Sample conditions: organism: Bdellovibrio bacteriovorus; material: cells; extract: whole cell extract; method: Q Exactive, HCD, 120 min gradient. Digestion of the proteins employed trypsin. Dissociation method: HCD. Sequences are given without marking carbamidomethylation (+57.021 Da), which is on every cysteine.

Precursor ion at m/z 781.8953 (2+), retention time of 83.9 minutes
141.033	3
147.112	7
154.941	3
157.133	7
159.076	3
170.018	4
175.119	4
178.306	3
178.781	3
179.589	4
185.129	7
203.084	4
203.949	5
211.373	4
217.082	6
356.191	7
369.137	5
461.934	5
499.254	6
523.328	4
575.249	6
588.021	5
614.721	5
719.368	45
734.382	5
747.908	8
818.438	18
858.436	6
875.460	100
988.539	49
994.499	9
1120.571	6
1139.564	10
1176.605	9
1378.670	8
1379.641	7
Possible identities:
1) LASDGMIGVGTTSPTR (90%)
Mods: none
Monoisotopic mass: 1561.7770 Da
Backbone bonds with an ion: 7 of 15
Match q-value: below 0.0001
Source protein: Cell wall anchor protein (B9G79_12155, A0A1Z3N9W6)
Protein's organism: Bdellovibrio bacteriovorus
Precursor neutral mass: 1561.776 Da
Residues the ladder does not order: L1-A2, S3-D4, G5-M6, G10-T15
Interpreted peaks: 875.460: y9, 988.539: y10, 719.368: y7, 818.438: y8, 1176.605: y12, 1378.670: y14, 185.129: b2, 356.191: y3-NH3, 157.133: a2, 858.436: y9-NH3, 575.249: b6, 175.119: y1, 159.076: int. AS